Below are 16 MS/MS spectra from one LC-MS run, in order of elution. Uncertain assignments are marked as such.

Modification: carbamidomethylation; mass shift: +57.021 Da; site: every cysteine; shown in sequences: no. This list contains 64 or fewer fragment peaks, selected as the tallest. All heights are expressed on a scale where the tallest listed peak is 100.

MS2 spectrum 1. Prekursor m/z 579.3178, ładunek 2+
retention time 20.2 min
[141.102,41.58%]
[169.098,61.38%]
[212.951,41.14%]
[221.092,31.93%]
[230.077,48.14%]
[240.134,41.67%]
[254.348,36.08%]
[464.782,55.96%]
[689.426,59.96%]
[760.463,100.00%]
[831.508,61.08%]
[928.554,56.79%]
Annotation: 689.43 -> y6, 760.46 -> y7, 831.51 -> y8, 928.55 -> y9, 464.78 -> y9^2, 230.08 -> b2, 141.10 -> internal PA-CO, 169.10 -> internal PA, 240.13 -> internal PAA
First choice: NDPAATIATKR (confidence 0.90)
Formula: C48H84N16O17
Theoretical neutral mass: 1156.6200 Da
Order not fixed by the main ion series: N1-D2, T6-R11

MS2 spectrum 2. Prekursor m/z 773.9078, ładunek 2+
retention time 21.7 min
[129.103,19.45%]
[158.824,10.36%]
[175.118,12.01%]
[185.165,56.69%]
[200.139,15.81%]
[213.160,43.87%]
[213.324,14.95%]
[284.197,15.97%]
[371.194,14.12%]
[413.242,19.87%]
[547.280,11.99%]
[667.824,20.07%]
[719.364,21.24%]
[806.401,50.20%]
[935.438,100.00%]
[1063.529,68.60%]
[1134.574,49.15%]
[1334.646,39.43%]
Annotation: 175.12 -> y1, 547.28 -> y5, 719.36 -> y7, 806.40 -> y8, 935.44 -> y9, 1063.53 -> y10, 1134.57 -> y11, 1334.65 -> y13, 667.82 -> y13^2, 213.16 -> b2, 284.20 -> b3, 413.24 -> b4, 185.17 -> a2, 200.14 -> internal AK, 371.19 -> internal VAEA
First choice: IVAEAKESATTEAAR (confidence 0.99)
Formula: C64H111N19O25
Theoretical neutral mass: 1545.7999 Da
Order not fixed by the main ion series: I1-V2, A9-T10, T11-A14

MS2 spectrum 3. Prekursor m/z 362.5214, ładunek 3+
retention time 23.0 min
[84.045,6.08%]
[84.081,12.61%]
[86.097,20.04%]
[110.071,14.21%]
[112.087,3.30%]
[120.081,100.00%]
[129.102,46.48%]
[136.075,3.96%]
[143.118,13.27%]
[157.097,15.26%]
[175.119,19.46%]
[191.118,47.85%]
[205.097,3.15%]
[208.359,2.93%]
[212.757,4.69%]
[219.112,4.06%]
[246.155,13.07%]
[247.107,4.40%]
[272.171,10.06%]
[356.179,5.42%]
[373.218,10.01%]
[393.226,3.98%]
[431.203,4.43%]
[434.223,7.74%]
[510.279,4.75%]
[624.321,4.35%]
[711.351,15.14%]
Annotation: 175.12 -> y1, 272.17 -> y2, 373.22 -> y3, 510.28 -> y4, 624.32 -> y5, 711.35 -> y6, 356.18 -> y6^2, 434.22 -> y8^2, 219.11 -> b2, 191.12 -> a2, 129.10 -> internal GV-CO, 157.10 -> internal GV, 205.10 -> internal FG, 110.07 -> imm(H), 112.09 -> imm(R-NH3), 120.08 -> imm(F)
First choice: AFGVSNHTPR (confidence 0.99)
Formula: C47H72N16O14
Theoretical neutral mass: 1084.5414 Da
Order not fixed by the main ion series: A1-F2, G3-V4

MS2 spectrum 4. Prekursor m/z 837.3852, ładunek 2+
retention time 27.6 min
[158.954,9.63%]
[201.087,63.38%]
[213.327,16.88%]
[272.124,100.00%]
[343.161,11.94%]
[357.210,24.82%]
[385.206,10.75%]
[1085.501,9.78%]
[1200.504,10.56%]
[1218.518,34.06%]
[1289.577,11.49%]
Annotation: 1218.52 -> y13, 1289.58 -> y14, 201.09 -> b2, 272.12 -> b3, 385.21 -> b4, 1200.50 -> y13-H2O, 357.21 -> a4
First choice: AEALAGDKPTNAGSEGDA (confidence 0.60)

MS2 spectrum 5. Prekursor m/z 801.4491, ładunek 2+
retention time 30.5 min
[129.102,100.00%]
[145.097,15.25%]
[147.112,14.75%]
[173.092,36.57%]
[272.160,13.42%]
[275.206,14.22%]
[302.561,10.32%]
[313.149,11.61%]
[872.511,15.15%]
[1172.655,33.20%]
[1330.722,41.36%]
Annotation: 147.11 -> y1, 275.21 -> y2, 872.51 -> y9, 1172.66 -> y12, 1330.72 -> y14, 173.09 -> b2, 272.16 -> b3, 129.10 -> y1-H2O, 145.10 -> a2
First choice: TAVSAGDKAAAEAALKK (confidence 0.90)
Formula: C68H120N20O24
Theoretical neutral mass: 1600.8784 Da
Source protein: Small ribosomal subunit protein bS20 (rpsT, A0A4Y4B5S7)
Order not fixed by the main ion series: T1-A2, S4-A5, G6-K8, A9-L15

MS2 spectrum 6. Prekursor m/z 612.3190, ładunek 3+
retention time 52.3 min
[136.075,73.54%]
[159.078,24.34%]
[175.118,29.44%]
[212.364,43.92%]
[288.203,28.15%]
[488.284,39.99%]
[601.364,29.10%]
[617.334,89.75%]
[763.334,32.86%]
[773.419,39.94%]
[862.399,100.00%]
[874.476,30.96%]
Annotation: 175.12 -> y1, 617.33 -> y6, 773.42 -> y8, 874.48 -> y9, 763.33 -> b7, 862.40 -> b8, 159.08 -> internal TG, 136.08 -> imm(Y)
First choice: SRPYGDSVVTGVGTINGR (confidence 0.90)
Formula: C77H127N25O27
Theoretical neutral mass: 1833.9333 Da
Order not fixed by the main ion series: S1-S7, G11-V12, G13-G17

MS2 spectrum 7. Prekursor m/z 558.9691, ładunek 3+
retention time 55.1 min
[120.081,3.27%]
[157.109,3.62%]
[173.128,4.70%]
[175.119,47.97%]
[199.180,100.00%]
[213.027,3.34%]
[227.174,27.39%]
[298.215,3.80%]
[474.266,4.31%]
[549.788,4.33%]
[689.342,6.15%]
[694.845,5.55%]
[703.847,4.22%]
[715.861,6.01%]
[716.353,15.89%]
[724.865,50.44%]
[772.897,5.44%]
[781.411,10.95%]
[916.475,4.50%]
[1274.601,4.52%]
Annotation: 175.12 -> y1, 474.27 -> y4, 724.87 -> y12^2, 781.41 -> y13^2, 227.17 -> b2, 298.22 -> b3, 689.34 -> b6, 157.11 -> y1-H2O, 549.79 -> y9-NH3^2, 715.86 -> y12-H2O^2, 716.35 -> y12-NH3^2, 772.90 -> y13-NH3^2, 199.18 -> a2, 120.08 -> imm(F)
First choice: IIAFDEEARRGLER (confidence 0.90)
Formula: C72H119N23O23
Theoretical neutral mass: 1673.8849 Da
Order not fixed by the main ion series: F4-E6, E7-R10, G11-E13

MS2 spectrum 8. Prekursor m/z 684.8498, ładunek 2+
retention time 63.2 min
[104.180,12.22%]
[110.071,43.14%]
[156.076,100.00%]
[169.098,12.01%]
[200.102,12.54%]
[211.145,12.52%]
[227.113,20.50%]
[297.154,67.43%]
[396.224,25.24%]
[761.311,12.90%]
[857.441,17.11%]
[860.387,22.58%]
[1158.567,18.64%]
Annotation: 156.08 -> y1, 227.11 -> y2, 761.31 -> y7, 860.39 -> y8, 1158.57 -> y11, 211.15 -> b2, 169.10 -> internal PA, 200.10 -> internal AQ, 297.15 -> internal PAQ, 396.22 -> internal PAQV, 110.07 -> imm(H)
First choice: IPAQVVDAYNAAH (confidence 0.90)
Formula: C61H93N17O19
Theoretical neutral mass: 1367.6834 Da
Order not fixed by the main ion series: I1-P2, A3-V5, D7-A11

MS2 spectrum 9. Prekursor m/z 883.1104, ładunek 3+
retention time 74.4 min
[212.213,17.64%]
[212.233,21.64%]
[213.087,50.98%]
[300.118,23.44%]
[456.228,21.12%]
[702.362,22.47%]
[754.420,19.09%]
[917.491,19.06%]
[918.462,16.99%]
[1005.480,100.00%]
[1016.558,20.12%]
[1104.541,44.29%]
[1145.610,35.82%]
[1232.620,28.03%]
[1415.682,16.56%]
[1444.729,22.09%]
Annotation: 456.23 -> y4, 702.36 -> y6, 1005.48 -> y9, 1104.54 -> y10, 1415.68 -> y13, 754.42 -> b6, 917.49 -> b7, 1016.56 -> b8, 1145.61 -> b9, 1232.62 -> b10, 1444.73 -> b12, 213.09 -> internal PD, 300.12 -> internal SPD
First choice: LRQQIDYVESPDVVSTDFVGSHR (confidence 0.90)
Formula: C115H179N33O39
Theoretical neutral mass: 2646.3038 Da
Order not fixed by the main ion series: L1-D6, P11-D12, S15-D17, F18-V19, G20-R23

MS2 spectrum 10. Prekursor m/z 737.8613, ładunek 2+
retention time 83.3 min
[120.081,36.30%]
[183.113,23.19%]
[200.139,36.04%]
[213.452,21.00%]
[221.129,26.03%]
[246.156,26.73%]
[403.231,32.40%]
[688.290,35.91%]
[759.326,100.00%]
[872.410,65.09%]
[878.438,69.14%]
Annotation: 246.16 -> y2, 688.29 -> y6, 759.33 -> y7, 872.41 -> y8, 200.14 -> a2, 120.08 -> imm(F)
First choice: QVDFLIAPDDDAR (confidence 0.90)
Formula: C64H99N17O23
Theoretical neutral mass: 1473.7100 Da
Order not fixed by the main ion series: Q1-L5, P8-D11, A12-R13

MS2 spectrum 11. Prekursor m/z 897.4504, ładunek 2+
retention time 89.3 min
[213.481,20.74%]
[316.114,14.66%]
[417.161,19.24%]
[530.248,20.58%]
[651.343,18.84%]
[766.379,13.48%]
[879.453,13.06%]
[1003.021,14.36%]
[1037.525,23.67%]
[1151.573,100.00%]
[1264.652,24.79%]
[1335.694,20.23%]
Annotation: 651.34 -> y5, 766.38 -> y6, 879.45 -> y7, 1037.53 -> y9, 1151.57 -> y10, 1264.65 -> y11, 1335.69 -> y12, 530.25 -> b5, 316.11 -> internal DEA, 417.16 -> internal TDEA
First choice: ITDEAINSAIDAEYLR (confidence 0.90)
Formula: C77H124N20O29
Theoretical neutral mass: 1792.8843 Da
Order not fixed by the main ion series: I1-E4, S8-A9, A12-R16

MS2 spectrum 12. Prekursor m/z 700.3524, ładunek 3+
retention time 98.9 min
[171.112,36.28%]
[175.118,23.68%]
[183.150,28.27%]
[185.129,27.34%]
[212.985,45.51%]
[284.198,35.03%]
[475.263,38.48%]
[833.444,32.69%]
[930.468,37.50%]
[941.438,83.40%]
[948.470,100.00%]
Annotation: 175.12 -> y1, 475.26 -> y5, 833.44 -> y9, 948.47 -> y10, 941.44 -> b9, 930.47 -> y10-H2O, 171.11 -> internal AV, 185.13 -> internal IA, 284.20 -> internal IAV
First choice: GPLCDIAVDPIDGTSLTAAGR (confidence 0.90)
Formula: C88H147N25O32S
Theoretical neutral mass: 2098.0365 Da
Order not fixed by the main ion series: G1-D9, P10-I11, G13-L16, T17-G20

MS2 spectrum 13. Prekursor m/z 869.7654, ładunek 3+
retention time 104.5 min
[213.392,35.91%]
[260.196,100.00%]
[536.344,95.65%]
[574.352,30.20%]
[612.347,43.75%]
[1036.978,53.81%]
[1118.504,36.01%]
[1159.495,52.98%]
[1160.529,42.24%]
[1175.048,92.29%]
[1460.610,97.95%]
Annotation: 260.20 -> y2, 536.34 -> y4, 1159.50 -> b12, 1460.61 -> b14
First choice: STAGDNRLGGDDWDQRLVDYLIK (confidence 0.60)

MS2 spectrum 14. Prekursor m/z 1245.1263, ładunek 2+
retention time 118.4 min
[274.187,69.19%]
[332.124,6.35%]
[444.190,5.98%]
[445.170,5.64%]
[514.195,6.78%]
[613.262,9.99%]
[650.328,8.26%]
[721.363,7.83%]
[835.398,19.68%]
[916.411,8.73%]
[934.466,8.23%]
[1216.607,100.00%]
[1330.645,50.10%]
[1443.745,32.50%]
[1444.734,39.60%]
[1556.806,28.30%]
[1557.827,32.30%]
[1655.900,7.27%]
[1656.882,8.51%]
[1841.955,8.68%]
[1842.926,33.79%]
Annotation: 274.19 -> y2, 650.33 -> y6, 721.36 -> y7, 835.40 -> y8, 934.47 -> y9, 1216.61 -> y12, 1330.65 -> y13, 1443.75 -> y14, 1556.81 -> y15, 1655.90 -> y16, 1841.96 -> y18, 444.19 -> b4-H2O, 445.17 -> b4-NH3, 916.41 -> b9-NH3
First choice: QAFDSVGEVLLNPANVNAGFGDVR (confidence 0.90)
Formula: C109H169N31O36
Theoretical neutral mass: 2488.2347 Da
Order not fixed by the main ion series: Q1-V6, G7-E8, P13-N15, G19-D22, V23-R24

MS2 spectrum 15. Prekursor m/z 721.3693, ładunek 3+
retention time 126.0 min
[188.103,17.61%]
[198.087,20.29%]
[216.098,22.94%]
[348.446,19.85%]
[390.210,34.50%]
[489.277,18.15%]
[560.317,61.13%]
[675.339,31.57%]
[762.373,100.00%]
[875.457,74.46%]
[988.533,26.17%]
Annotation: 390.21 -> y4, 489.28 -> y5, 560.32 -> y6, 675.34 -> y7, 762.37 -> y8, 875.46 -> y9, 988.53 -> y10, 216.10 -> b2, 198.09 -> b2-H2O, 188.10 -> a2
First choice: NTVSDLLQSSEIISDAVSAGR (confidence 0.90)
Formula: C89H152N26O36
Theoretical neutral mass: 2161.0863 Da
Source protein: Carbonic anhydrase (NMQ05_12100, A0ACD4B2T9)
Order not fixed by the main ion series: N1-T2, V3-E11, S18-R21

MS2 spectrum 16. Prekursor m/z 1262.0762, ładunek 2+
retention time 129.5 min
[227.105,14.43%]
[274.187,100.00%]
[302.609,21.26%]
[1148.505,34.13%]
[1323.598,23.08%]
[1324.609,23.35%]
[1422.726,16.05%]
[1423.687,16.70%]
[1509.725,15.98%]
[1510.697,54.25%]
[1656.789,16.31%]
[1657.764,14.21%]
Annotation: 274.19 -> y2, 1323.60 -> y11, 1509.73 -> y13, 1656.79 -> y14, 227.11 -> internal PE, 1324.61 -> y11+i
First choice: DLPGPEEEFSVEDTEAFIEDVR (confidence 0.60)

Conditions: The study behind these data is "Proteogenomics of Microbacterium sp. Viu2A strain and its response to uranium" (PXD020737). Sample: Microbacterium sp. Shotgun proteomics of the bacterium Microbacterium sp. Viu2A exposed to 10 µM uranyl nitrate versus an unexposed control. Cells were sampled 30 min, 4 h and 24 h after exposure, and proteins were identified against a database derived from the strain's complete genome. Enzyme: trypsin. Instrument = Q Exactive HF.